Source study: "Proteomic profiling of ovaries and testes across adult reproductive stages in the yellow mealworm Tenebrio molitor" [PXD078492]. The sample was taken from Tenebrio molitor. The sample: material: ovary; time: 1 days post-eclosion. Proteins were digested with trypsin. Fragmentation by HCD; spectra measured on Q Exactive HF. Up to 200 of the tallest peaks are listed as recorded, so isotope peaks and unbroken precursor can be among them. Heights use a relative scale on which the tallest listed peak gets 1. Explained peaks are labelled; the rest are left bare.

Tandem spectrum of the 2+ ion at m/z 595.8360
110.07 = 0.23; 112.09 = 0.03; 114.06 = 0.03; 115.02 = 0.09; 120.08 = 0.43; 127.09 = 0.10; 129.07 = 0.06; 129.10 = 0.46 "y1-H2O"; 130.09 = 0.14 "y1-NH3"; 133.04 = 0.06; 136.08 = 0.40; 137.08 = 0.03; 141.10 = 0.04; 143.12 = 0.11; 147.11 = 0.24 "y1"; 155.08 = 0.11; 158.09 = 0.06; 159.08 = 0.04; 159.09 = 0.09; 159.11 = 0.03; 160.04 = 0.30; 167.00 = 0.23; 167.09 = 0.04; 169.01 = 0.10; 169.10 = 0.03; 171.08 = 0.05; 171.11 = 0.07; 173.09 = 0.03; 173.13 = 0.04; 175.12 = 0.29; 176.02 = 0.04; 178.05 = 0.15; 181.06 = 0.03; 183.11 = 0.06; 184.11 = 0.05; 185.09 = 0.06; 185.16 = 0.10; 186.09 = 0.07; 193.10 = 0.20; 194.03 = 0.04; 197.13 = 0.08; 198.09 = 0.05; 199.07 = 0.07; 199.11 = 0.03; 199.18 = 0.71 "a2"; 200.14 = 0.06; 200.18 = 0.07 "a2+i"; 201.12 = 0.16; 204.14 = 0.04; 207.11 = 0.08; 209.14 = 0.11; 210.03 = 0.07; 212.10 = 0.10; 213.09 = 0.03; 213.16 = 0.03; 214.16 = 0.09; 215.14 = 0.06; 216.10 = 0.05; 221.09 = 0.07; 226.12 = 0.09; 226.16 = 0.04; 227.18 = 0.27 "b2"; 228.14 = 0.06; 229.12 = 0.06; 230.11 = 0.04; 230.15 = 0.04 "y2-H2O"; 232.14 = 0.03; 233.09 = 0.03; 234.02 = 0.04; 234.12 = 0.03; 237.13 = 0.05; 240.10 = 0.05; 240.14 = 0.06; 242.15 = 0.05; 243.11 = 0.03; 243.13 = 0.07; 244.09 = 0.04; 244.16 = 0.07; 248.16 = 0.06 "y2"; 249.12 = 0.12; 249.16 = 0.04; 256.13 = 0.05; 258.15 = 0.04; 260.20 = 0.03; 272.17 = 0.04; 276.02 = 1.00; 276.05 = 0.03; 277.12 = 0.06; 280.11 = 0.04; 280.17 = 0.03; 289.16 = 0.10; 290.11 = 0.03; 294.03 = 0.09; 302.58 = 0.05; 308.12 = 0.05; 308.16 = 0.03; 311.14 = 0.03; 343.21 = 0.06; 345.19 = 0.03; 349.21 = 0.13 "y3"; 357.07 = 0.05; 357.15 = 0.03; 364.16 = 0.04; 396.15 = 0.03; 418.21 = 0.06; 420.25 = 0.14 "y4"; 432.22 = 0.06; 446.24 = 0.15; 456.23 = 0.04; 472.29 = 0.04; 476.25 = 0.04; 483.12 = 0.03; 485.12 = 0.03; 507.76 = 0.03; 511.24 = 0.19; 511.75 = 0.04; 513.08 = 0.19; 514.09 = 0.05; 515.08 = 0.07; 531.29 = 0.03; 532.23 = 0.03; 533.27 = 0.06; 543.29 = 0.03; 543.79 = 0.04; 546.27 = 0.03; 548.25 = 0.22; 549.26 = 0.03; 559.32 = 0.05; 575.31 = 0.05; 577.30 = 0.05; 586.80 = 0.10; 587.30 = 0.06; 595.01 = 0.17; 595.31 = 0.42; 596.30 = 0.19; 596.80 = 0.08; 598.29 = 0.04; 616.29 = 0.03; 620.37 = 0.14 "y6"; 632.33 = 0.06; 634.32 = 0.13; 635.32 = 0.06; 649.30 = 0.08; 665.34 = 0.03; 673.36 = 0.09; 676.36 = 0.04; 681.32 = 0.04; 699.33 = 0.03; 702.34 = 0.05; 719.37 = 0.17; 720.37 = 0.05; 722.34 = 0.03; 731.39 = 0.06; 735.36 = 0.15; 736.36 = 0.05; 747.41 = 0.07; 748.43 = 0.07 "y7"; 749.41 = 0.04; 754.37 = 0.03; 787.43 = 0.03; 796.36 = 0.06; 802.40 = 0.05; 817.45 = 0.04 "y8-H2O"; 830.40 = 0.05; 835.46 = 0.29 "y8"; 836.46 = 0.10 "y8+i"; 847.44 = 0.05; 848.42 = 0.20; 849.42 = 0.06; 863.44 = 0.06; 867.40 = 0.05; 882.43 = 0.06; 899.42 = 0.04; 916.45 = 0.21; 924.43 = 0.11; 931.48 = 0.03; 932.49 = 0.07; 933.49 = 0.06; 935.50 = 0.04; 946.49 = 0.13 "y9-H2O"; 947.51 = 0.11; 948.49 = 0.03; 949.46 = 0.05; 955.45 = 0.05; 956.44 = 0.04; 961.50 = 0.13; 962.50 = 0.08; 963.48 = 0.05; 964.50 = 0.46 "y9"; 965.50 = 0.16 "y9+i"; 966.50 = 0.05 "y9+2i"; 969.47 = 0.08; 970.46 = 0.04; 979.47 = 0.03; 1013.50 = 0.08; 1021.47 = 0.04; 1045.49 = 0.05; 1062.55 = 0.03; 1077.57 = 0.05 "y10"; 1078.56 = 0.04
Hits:
- LLESQSLATTK, confident, 99%
Modifications: none; Molecular formula: C51H91N13O19; Calculated monoisotopic mass: 1189.6554 Da; Precursor mass error: +1.7 ppm; Intensity explained: 21%; Protein: Cullin-3 (GEV33_010066, A0A8J6HEJ6); Species: Tenebrio molitor; Measured neutral mass: 1189.657 Da; Order not fixed by the main ion series: S6-L7